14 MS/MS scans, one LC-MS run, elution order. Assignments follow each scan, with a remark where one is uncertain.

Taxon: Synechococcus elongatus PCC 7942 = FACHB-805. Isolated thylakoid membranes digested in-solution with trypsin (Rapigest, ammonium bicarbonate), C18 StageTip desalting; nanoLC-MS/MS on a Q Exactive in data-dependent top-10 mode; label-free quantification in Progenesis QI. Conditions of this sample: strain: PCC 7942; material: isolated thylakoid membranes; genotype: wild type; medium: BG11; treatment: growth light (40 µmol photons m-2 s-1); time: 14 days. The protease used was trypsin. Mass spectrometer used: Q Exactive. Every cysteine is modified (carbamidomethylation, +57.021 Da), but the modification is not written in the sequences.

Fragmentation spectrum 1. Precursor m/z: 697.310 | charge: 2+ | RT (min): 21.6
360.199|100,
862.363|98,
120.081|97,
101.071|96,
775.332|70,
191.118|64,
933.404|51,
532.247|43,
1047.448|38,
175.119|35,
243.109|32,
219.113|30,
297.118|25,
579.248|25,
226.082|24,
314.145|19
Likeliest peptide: AFQNASGGEGN(+0.98)NAR
Confidence: 0.95
Cleavages seen: 8 of 13; Source protein: DUF1517 domain-containing protein (Synpcc7942_1059, Q31PD0); Residues: 103-116; Protein's organism: Synechococcus elongatus
Peak annotations: 101.071 imm Q, 120.081 imm F, 175.119 y1, 191.118 a2, 219.113 b2, 243.109 internal QN, 314.145 internal QNA, 360.199 y3, 532.247 b5, 579.248 y12-H2O 2+, 775.332 y8, 862.363 b9, 933.404 y10, 1047.448 y11

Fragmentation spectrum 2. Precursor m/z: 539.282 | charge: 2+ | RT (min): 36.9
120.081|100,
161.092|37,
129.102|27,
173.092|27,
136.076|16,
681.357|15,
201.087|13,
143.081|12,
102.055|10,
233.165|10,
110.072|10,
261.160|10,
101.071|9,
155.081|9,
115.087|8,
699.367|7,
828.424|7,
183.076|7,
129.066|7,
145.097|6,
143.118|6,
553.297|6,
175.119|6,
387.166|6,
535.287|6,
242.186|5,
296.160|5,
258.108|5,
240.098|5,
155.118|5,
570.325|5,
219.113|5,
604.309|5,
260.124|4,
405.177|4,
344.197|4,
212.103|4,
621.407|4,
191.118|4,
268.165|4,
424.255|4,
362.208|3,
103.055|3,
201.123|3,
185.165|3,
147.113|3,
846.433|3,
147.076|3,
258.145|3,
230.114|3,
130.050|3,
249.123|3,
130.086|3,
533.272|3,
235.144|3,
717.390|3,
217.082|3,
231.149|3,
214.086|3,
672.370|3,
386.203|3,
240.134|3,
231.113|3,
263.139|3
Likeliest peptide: EALKEQFAAA
Confidence: 0.75
Other possibilities: none of these 0.25
Peak annotations: 101.071 imm Q, 102.055 a1, 120.081 imm F, 143.081 y2-H2O, 161.092 y2, 173.092 a2, 183.076 b2-H2O, 191.118 internal FA-CO, 201.087 b2, 219.113 internal FA, 230.114 internal EQ-CO, 240.098 internal EQ-H2O, 240.134 internal KE-H2O, 242.186 internal LK, 258.108 internal EQ, 258.145 internal KE, 296.160 b3-H2O, 386.203 internal KEQ, 387.166 internal EQF-H2O, 405.177 internal EQF, 424.255 b4-H2O, 533.272 internal KEQF, 553.297 b5-H2O, 681.357 b6-H2O, 699.367 b6, 828.424 b7-H2O, 846.433 b7

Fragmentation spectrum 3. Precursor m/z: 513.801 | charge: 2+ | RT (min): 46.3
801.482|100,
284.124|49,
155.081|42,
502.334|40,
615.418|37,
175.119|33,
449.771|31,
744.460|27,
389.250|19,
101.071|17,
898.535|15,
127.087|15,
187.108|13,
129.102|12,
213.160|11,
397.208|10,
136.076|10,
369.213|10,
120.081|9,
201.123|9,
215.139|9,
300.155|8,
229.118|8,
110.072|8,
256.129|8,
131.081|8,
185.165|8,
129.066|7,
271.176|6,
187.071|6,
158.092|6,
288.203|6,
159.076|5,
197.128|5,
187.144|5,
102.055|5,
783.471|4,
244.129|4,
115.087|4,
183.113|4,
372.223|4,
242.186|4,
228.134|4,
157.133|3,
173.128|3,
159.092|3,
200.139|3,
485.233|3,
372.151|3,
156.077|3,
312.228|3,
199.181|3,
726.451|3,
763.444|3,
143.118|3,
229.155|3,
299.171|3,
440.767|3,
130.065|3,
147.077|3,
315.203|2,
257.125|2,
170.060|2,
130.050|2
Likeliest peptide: GAPGEILTLR
Confidence: 0.99
Cleavages seen: 8 of 9
Peak annotations: 101.071 a2, 102.055 imm E, 127.087 internal PG-CO, 129.066 b2, 155.081 internal PG, 158.092 y1-NH3, 159.076 internal GE-CO, 175.119 y1, 187.071 internal GE, 187.144 internal LT-CO, 197.128 internal LT-H2O, 215.139 internal LT, 271.176 y2-NH3, 284.124 internal PGE, 288.203 y2, 300.155 internal GEI, 372.223 y3-NH3, 389.250 y3, 397.208 internal PGEI, 440.767 y8-H2O 2+, 449.771 y8 2+, 502.334 y4, 615.418 y5, 726.451 y6-H2O, 744.460 y6, 783.471 y7-H2O, 801.482 y7, 898.535 y8

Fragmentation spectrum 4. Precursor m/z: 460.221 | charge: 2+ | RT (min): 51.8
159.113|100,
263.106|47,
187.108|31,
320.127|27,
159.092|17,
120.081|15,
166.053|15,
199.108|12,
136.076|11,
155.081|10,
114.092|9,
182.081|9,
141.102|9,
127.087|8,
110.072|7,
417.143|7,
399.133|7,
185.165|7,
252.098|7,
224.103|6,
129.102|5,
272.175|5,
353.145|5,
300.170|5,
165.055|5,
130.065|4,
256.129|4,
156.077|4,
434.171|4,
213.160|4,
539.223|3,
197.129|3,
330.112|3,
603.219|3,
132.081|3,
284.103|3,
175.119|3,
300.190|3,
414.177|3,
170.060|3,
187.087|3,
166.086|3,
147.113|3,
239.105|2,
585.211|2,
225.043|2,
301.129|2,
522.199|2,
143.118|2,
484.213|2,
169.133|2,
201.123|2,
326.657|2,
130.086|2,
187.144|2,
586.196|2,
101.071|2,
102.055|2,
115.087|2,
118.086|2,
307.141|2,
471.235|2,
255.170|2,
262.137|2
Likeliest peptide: SVIWNGPM(+15.99)
Confidence: 0.99
Cleavages seen: 6 of 7
Peak annotations: 102.055 y1-CH4SO, 127.087 internal GP-CO, 155.081 internal GP, 159.092 imm W, 159.113 a2, 166.053 y1, 185.165 internal VI-CO, 187.108 b2, 199.108 y2-CH4SO, 213.160 internal VI, 256.129 y3-CH4SO, 263.106 y2, 272.175 internal IW-CO, 300.170 internal IW, 300.190 b3, 301.129 internal WN, 320.127 y3, 417.143 y4-NH3, 434.171 y4, 471.235 internal IWNG, 603.219 y5-NH3

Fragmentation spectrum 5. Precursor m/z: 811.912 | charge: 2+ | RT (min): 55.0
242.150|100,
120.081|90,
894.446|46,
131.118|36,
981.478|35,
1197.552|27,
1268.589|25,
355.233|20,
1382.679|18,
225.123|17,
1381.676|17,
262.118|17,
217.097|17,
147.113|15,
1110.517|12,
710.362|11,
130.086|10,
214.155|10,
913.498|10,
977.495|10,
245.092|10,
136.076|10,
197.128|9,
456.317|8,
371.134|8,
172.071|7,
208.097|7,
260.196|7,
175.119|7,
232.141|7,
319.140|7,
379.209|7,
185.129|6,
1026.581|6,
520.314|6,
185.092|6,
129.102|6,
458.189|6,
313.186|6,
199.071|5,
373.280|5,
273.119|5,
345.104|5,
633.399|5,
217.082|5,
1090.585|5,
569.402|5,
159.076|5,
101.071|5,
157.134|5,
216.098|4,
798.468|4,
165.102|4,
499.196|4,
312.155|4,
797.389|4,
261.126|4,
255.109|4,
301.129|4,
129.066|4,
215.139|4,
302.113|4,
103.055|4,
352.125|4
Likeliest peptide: LQLASESPSPSFFGR
Confidence: 0.99
Cleavages seen: 11 of 14
Peak annotations: 101.071 imm Q, 120.081 imm F, 157.134 internal LA-CO, 159.076 internal AS, 175.119 y1, 185.092 internal SP, 185.129 internal LA, 199.071 internal SE-H2O, 214.155 a2, 217.082 internal SE, 225.123 b2-NH3, 232.141 y2, 242.150 b2, 313.186 internal QLA, 355.233 b3, 379.209 y3, 710.362 y6, 797.389 y7, 894.446 y8, 981.478 y9, 1110.517 y10, 1197.552 y11, 1268.589 y12, 1381.676 y13, 1382.679 y13 isotope

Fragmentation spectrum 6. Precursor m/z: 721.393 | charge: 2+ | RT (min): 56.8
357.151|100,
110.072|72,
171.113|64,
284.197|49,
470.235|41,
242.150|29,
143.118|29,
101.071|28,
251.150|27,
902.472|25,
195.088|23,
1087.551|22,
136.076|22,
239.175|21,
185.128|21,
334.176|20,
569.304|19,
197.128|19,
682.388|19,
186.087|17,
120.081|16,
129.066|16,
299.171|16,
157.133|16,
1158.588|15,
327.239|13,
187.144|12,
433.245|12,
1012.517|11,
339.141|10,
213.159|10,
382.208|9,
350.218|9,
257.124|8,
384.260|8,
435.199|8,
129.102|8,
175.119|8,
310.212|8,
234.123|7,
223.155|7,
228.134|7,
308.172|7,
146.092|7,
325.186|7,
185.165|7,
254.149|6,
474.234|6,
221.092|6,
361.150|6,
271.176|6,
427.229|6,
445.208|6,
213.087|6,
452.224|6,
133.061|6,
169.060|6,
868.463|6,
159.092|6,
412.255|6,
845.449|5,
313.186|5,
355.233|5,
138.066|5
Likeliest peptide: LGLAGQGYLVLHGGS
Confidence: 0.99
Cleavages seen: 10 of 14
Peak annotations: 101.071 imm Q, 110.072 imm H, 129.066 internal AG, 136.076 imm Y, 143.118 a2, 157.133 internal LA-CO, 171.113 b2, 185.128 internal LA, 185.165 internal LV-CO, 186.087 internal GQ, 195.088 internal HG, 213.159 internal LV, 221.092 internal GY, 223.155 internal LH-CO, 242.150 internal GLA, 251.150 internal LH, 257.124 internal AGQ, 284.197 b3, 299.171 internal GLAG, 308.172 internal LHG, 327.239 a4, 334.176 internal GYL, 339.141 y4-H2O, 350.218 internal VLH, 355.233 b4, 357.151 y4, 384.260 a5, 412.255 b5, 433.245 internal GYLV, 452.224 y5-H2O, 470.235 y5, 569.304 y6, 682.388 y7, 845.449 y8, 902.472 y9, 1012.517 y10-H2O, 1087.551 y11, 1158.588 y12

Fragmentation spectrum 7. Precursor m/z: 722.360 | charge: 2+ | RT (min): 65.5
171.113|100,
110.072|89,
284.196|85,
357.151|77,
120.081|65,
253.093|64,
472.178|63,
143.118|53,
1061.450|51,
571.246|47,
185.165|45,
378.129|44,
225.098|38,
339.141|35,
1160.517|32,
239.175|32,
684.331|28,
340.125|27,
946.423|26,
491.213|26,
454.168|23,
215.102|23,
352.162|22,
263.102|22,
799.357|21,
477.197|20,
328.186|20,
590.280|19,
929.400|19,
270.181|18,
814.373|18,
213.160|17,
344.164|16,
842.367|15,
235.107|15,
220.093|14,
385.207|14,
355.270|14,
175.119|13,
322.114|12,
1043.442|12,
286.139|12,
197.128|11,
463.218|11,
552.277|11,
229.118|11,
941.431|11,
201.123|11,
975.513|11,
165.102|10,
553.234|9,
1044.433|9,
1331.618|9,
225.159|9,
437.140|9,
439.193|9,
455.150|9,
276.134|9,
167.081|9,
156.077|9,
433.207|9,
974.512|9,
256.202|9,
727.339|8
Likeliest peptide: IGIVDFDIVDHSN
Confidence: 0.99
Cleavages seen: 10 of 12
Peak annotations: 110.072 imm H, 120.081 imm F, 143.118 a2, 171.113 b2, 185.165 internal IV-CO, 201.123 internal DI-CO, 213.160 internal IV, 215.102 internal VD, 220.093 y2, 225.098 internal HS, 229.118 internal DI, 235.107 internal DF-CO, 253.093 internal DH, 256.202 a3, 263.102 internal DF, 270.181 internal GIV, 284.196 b3, 328.186 internal IVD, 339.141 y3-H2O, 340.125 y3-NH3, 352.162 internal VDH, 357.151 y3, 378.129 internal DFD, 385.207 internal GIVD, 439.193 internal VDHS, 454.168 y4-H2O, 455.150 y4-NH3, 472.178 y4, 477.197 internal VDFD, 491.213 internal DFDI, 553.234 y5-H2O, 571.246 y5, 684.331 y6, 799.357 y7, 929.400 y8-NH3, 946.423 y8, 1043.442 y9-H2O, 1044.433 y9-NH3, 1061.450 y9, 1160.517 y10

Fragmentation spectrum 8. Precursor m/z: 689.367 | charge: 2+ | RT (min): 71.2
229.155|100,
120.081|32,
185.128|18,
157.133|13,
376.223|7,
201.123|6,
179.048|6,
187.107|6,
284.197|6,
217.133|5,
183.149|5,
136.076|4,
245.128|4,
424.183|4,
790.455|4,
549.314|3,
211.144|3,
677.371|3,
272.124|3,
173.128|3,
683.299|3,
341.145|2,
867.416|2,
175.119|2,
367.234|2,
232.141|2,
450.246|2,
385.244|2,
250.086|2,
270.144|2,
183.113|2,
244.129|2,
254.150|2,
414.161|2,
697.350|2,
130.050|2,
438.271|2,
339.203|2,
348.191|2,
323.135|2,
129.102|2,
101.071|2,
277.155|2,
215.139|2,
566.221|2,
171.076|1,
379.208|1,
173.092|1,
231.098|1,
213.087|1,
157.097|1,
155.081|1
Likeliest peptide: ALVTADGSSTVFPI
Confidence: 0.85
Other possibilities: none of these 0.15
Cleavages seen: 5 of 13; Source protein: Protein SphX (sphX, P39665); Residues: 35-48; Protein's organism: Synechococcus elongatus
Peak annotations: 120.081 imm F, 155.081 internal TA-H2O, 157.133 a2, 173.092 internal TA, 173.128 internal VT-CO, 183.113 internal VT-H2O, 185.128 b2, 201.123 internal VT, 211.144 y2-H2O, 217.133 internal FP-CO, 229.155 y2, 245.128 internal FP, 284.197 b3, 348.191 internal TVF, 367.234 b4-H2O, 376.223 y3, 385.244 b4, 438.271 b5-H2O, 697.350 b8-H2O

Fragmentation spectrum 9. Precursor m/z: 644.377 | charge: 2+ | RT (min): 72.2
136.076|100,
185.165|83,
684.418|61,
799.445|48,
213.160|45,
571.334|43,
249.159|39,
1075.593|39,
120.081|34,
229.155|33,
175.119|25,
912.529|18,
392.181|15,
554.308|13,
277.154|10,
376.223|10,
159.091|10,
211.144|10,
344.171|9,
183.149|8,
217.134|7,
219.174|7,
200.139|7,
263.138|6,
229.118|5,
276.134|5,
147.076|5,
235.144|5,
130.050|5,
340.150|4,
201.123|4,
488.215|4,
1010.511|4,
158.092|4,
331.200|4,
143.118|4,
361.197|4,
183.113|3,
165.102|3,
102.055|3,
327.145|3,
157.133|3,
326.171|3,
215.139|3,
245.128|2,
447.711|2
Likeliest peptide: LVYIDLPLWR
Confidence: 0.99
Cleavages seen: 7 of 9; Source protein: Adenylate kinase (Synpcc7942_1634, Q31MQ5); Residues: 83-92; Protein's organism: Synechococcus elongatus
Peak annotations: 136.076 imm Y, 158.092 y1-NH3, 159.091 imm W, 175.119 y1, 183.149 internal LP-CO, 185.165 a2, 201.123 internal ID-CO, 211.144 internal LP, 213.160 b2, 229.118 internal ID, 235.144 internal VY-CO, 249.159 internal YI-CO, 263.138 internal VY, 277.154 internal YI, 326.171 internal DLP, 344.171 y2-NH3, 361.197 y2, 376.223 b3, 392.181 internal YID, 554.308 y4-NH3, 571.334 y4, 684.418 y5, 799.445 y6, 912.529 y7, 1075.593 y8

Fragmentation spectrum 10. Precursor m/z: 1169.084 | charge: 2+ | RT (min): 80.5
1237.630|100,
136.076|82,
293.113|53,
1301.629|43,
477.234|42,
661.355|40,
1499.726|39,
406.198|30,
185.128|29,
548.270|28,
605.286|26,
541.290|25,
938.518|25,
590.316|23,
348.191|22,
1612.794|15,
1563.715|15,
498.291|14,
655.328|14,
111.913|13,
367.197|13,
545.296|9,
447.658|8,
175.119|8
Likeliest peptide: ALYELAIFDPSDAVLNPM(+15.99)WR
Confidence: 0.90
Cleavages seen: 9 of 19; Source protein: Photosystem II CP47 reaction center protein (psbB, P31094); Residues: 38-57; Protein's organism: Synechococcus elongatus
Peak annotations: 136.076 imm Y, 175.119 y1, 185.128 b2, 293.113 internal YE, 348.191 b3, 406.198 internal LYE, 477.234 b4, 541.290 y4-CH4SO, 590.316 b5, 605.286 y4, 655.328 y5-CH4SO, 661.355 b6, 938.518 y8-CH4SO, 1237.630 y11-CH4SO, 1301.629 y11, 1499.726 y13-CH4SO, 1563.715 y13

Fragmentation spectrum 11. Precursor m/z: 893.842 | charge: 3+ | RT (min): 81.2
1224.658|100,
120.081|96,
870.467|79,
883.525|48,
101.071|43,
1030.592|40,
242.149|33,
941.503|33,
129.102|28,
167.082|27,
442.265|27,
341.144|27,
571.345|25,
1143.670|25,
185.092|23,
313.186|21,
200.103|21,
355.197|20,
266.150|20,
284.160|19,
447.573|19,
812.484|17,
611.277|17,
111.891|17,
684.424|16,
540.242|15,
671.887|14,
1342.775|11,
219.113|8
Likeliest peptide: KLETVIQAFIQALPSVAPDQAQALK
Confidence: 0.90
Cleavages seen: 10 of 24; Source protein: Uncharacterized protein (Synpcc7942_0013, Q31SC4); Residues: 166-190; Protein's organism: Synechococcus elongatus
Peak annotations: 101.071 imm Q, 120.081 imm F, 129.102 y1-H2O, 167.082 internal PS-H2O, 185.092 internal PS, 200.103 internal QA, 219.113 internal AF, 242.149 internal IQ, 266.150 internal PSV-H2O, 284.160 internal PSV, 313.186 internal IQA, 341.144 internal PDQ, 355.197 internal PSVA, 442.265 b8 2+, 540.242 internal PDQAQ, 571.345 b5, 611.277 internal PDQAQA, 671.887 b12 2+, 684.424 b6, 812.484 b7, 870.467 y8, 883.525 b8, 941.503 y9, 1030.592 b9, 1143.670 b10, 1224.658 y12, 1342.775 b12

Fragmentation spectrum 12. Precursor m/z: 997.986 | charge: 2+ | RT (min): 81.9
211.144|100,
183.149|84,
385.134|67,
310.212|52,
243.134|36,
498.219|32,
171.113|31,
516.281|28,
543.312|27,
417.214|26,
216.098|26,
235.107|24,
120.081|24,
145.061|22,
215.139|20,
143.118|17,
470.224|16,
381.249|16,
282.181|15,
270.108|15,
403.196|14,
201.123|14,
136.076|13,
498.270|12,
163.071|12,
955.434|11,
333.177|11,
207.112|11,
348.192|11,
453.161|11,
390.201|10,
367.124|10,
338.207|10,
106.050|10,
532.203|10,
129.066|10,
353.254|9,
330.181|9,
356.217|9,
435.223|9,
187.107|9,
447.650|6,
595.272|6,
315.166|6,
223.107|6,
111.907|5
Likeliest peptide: ELLSSYDFPGDDIPIVAGS
Confidence: 0.85
Other possibilities: none of these 0.15
Cleavages seen: 7 of 18; Source protein: Elongation factor Tu (tuf, P33171); Residues: 156-174; Protein's organism: Synechococcus elongatus
Peak annotations: 106.050 y1, 120.081 imm F, 136.076 imm Y, 145.061 y2-H2O, 163.071 y2, 215.139 a2, 216.098 y3-H2O, 243.134 b2, 270.108 internal PGD, 310.212 internal PIV, 315.166 y4-H2O, 333.177 y4, 338.207 b3-H2O, 356.217 b3, 381.249 internal PIVA, 385.134 internal PGDD, 453.161 internal SSYD, 498.219 internal PGDDI, 543.312 y6, 595.272 internal PGDDIP, 955.434 b8

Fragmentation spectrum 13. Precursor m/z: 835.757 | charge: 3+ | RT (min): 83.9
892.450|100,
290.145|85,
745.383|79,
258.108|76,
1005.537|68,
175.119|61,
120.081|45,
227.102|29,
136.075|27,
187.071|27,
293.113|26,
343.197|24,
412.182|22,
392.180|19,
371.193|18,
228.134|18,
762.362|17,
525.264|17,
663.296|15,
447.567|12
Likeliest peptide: ADAIYEVVDPEANIIFGAVIDDR
Confidence: 0.90
Cleavages seen: 10 of 22; Source protein: Cell division protein FtsZ (ftsZ, O85785); Residues: 305-327; Protein's organism: Synechococcus elongatus
Peak annotations: 120.081 imm F, 136.075 imm Y, 175.119 y1, 187.071 b2, 227.102 internal PE, 228.134 internal NI, 258.108 b3, 290.145 y2, 293.113 internal YE, 343.197 a4, 371.193 b4, 392.180 internal YEV, 412.182 internal PEAN, 525.264 internal PEANI, 663.296 b6, 745.383 y7, 762.362 b7, 892.450 y8, 1005.537 y9

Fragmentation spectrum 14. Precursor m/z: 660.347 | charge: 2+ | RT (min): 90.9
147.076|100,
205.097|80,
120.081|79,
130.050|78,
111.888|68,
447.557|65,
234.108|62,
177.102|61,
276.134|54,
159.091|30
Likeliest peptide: GFAALIDALVDSQ
Confidence: 0.70
Other possibilities: none of these 0.30
Peak annotations: 120.081 imm F, 130.050 y1-NH3, 147.076 y1, 177.102 a2, 205.097 b2, 234.108 y2, 276.134 b3